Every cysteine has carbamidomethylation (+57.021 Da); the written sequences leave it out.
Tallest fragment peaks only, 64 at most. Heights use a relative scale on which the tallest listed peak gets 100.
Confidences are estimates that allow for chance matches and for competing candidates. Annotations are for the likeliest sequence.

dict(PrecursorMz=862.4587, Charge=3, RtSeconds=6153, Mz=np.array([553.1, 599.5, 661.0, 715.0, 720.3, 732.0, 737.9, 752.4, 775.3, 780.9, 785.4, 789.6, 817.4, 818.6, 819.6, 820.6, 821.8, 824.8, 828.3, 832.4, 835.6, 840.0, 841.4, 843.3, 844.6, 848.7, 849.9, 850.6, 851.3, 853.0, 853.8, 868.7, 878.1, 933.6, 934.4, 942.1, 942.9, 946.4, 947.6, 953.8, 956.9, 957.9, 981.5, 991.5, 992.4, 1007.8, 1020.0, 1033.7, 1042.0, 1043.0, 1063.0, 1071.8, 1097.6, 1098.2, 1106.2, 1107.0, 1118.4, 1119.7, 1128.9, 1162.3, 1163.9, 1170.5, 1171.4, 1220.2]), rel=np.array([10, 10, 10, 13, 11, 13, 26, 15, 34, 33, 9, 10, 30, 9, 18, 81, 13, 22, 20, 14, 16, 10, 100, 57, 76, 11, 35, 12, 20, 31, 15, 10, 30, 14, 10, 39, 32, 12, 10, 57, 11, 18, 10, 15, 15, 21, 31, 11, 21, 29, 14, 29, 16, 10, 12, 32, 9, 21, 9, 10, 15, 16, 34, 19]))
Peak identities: 820.6 (y14++); 878.1 (y15++); 942.1 (y16++); 991.5 (y17++); 1042.0 (y18++); 1106.2 (y19++); 780.9 (y20+++); 946.4 (b8); 785.4 (b13++); 843.3 (b14++); 1007.8 (b17++); 1071.8 (b18++); 1163.9 (b20++); 1220.2 (b21++)
Candidate peptides:
* NMEQTVKDLQLRLDEAEQLALK 99%
Chemical formula: C110H189N31O38S | Precursor mass error: +0.5 ppm | Cleavages seen: 13 of 21 | Protein match: Myosin-2 (Myh2, G3UW82) | Location: 1792-1813 | Species: Mus musculus | Neutral mass: 2584.354 Da | Order not fixed by the main ion series: N1-M2, L9-L13, E15-E17, L19-A20

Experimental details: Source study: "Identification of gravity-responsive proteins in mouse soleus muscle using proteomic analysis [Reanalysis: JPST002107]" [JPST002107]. Derived from Mus musculus. Recorded for this sample: strain: C57BL/6J; material: soleus muscle; treatment: hypergravity. Digestion protease: trypsin. The instrument used was LTQ Orbitrap Elite. Expect fragment mass errors of up to 0.5 m/z.